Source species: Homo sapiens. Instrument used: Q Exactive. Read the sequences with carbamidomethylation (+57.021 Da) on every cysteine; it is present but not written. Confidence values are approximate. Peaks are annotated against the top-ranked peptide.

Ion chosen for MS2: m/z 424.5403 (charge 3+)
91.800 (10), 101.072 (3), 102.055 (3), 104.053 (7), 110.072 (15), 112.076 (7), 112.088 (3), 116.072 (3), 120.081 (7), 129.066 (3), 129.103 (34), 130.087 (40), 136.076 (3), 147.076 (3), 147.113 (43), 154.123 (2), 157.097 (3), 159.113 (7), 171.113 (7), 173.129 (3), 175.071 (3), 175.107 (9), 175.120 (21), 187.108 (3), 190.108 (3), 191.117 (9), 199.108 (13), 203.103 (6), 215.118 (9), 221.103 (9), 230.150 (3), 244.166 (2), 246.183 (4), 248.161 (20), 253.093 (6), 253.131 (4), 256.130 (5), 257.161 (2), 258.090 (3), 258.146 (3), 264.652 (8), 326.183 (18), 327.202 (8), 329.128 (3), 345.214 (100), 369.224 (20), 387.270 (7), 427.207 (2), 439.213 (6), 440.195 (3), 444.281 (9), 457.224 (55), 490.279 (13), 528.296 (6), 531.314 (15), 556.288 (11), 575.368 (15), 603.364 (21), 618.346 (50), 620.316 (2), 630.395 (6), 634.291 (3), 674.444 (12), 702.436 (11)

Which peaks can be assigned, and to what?
m/z 147.113: y1
m/z 248.161: y2
m/z 345.214: y3
m/z 444.281: y4
m/z 531.314: y5
m/z 618.346: y6
m/z 257.161: b3
m/z 129.103: y1-H2O
m/z 130.087: y1-NH3
m/z 230.150: y2-H2O
m/z 116.072: y2-NH3++
m/z 327.202: y3-H2O
m/z 120.081: b3-H2O++
m/z 326.183: b4-H3PO4
m/z 457.224: b5-H3PO4
m/z 556.288: b6-H3PO4
m/z 101.072: internal AG-CO
m/z 129.066: internal AG
m/z 147.076: internal SS-CO
m/z 159.113: internal VS-CO
m/z 171.113: internal PT-CO
m/z 175.071: internal SS
m/z 187.108: internal VS
m/z 199.108: internal PT
m/z 104.053: M immonium

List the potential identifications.
KAGS[Phospho]MVSSVPTK
How sure: very high
Alternatives: -

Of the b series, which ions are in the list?
b3.

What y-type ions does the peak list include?
y1, y2, y3, y4, y5 and y6.